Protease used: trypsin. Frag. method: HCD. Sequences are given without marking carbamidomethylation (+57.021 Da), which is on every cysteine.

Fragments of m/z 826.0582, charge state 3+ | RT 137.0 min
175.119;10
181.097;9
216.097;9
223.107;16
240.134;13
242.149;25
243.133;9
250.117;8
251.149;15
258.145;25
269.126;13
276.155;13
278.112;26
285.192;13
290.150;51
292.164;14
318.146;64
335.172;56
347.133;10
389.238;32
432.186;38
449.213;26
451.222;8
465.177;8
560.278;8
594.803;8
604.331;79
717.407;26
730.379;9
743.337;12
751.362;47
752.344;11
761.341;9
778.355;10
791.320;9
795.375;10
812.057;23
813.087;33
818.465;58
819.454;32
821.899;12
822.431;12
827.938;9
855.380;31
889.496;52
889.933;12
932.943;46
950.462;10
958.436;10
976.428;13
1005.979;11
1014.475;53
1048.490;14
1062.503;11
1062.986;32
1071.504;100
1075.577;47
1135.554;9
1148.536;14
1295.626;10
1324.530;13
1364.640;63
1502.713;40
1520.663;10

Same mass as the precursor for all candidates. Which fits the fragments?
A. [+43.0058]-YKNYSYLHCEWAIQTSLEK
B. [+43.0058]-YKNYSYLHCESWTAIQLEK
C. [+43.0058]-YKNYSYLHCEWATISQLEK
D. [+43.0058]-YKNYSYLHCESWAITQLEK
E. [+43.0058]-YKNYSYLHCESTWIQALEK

Choice C ([+43.0058]-YKNYSYLHCEWATISQLEK).

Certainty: very high, 98%
Fragment ions:
216.097 int(SQ)
242.149 int(QL)
243.133 int(LE)
250.117 int(NY-CO)
251.149 int(LH)
258.145 y2-H2O
276.155 y2
278.112 int(NY)
318.146 b2-NH3
335.172 b2
389.238 y3
432.186 b3-NH3
449.213 b3
604.331 y5
717.407 y6
751.362 y12^2
818.465 y7
889.496 y8
932.943 y15^2
958.436 b7-NH3
1005.979 y16-NH3^2
1014.475 y16^2
1062.503 y17-H2O^2
1062.986 y17-NH3^2
1071.504 y17^2
1075.577 y9
1135.554 y18^2
1364.640 y11